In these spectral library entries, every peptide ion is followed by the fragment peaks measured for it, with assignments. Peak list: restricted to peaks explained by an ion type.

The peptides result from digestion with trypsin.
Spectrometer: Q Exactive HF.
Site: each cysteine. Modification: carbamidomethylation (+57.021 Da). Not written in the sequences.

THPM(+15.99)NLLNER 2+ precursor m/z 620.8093
<peaks>
86.097:1 imm L/I
110.072:8 imm H
175.119:9 y1
211.119:14 a2
221.103:4 b2-H2O
239.114:100 b2
245.095:6 int PM(+15.99)
336.166:1 b3
359.137:1 int PM(+15.99)N
418.203:2 y3
469.758:9 y8-CH4SO^2
501.755:40 y8^2
531.286:5 y4
538.282:2 y9-CH4SO^2
561.278:2 y9-H2O^2
561.769:1 y9-NH3^2
570.283:4 y9^2
570.779:4 y9^2 M+1
588.806:3 parent-CH4SO^2
644.369:1 y5
758.413:12 y6
841.453:6 y7-CH4SO
905.446:5 y7
938.505:84 y8-CH4SO
985.483:1 y8-NH3
1002.504:58 y8
</peaks>
Certainty: secure, 99%

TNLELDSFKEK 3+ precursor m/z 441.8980
<peaks>
102.055:11 imm E
120.081:59 imm F
129.102:100 y1-H2O
130.086:16 y1-NH3
147.113:30 y1
198.087:8 b2-H2O
199.071:15 b2-NH3
200.139:29 int NL-CO
201.123:11 int LD-CO
215.139:67 int LE-CO
216.098:57 b2
228.134:13 int NL
229.117:11 int LD
243.134:42 int LE
258.145:13 y2-H2O
276.157:9 y2
312.155:11 b3-NH3
319.679:18 y5^2
377.191:9 y6^2
404.250:18 y3
433.734:26 y7^2
489.249:40 y8-H2O^2
498.255:9 y8^2
551.324:16 y4
554.796:11 y9^2
603.307:10 y10-NH3^2
638.349:35 y5
753.377:50 y6
866.462:47 y7
977.495:8 y8-H2O
995.502:23 y8
</peaks>
Certainty: secure, 99%

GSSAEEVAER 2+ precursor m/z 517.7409
<peaks>
72.081:19 imm V
102.055:10 imm E
117.066:13 a2
131.082:23 int SA-CO
141.066:3 int SA-H2O
145.061:22 b2
158.092:3 y1-NH3
159.076:29 int SA
173.093:3 int AE-CO
175.119:35 y1
201.086:13 int AE
214.082:44 b3-H2O
232.093:3 b3
259.092:4 int EE
270.107:17 int SAE-H2O
285.119:19 b4-H2O
288.117:4 int SAE
304.160:14 y2
330.128:4 int AEE
358.169:9 y3-NH3
375.198:53 y3
402.197:4 y7^2
414.159:4 b5-H2O
436.709:19 y8-H2O^2
474.267:54 y4
585.303:7 y5-H2O
603.310:88 y5
732.352:100 y6
803.389:37 y7
890.425:19 y8
</peaks>
Certainty: secure, 99%

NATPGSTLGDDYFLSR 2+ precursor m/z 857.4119
<peaks>
120.081:16 imm F
136.076:25 imm Y
155.081:9 int PG
169.061:5 b2-NH3
171.112:5 int LG
175.119:25 y1
186.087:27 b2
197.129:7 int TL-H2O
201.123:16 int LS
215.139:33 int TL
262.151:5 y2
287.134:14 b3
375.233:5 y3
628.296:6 y11-H2O^2
637.300:7 y11^2
685.362:20 y5
714.343:78 y13^2
764.868:7 y14^2
800.390:17 y6
972.442:55 y8
1085.522:19 y9
1186.562:15 y10
1273.601:8 y11
1330.623:16 y12
1427.683:100 y13
</peaks>
Certainty: secure, 99%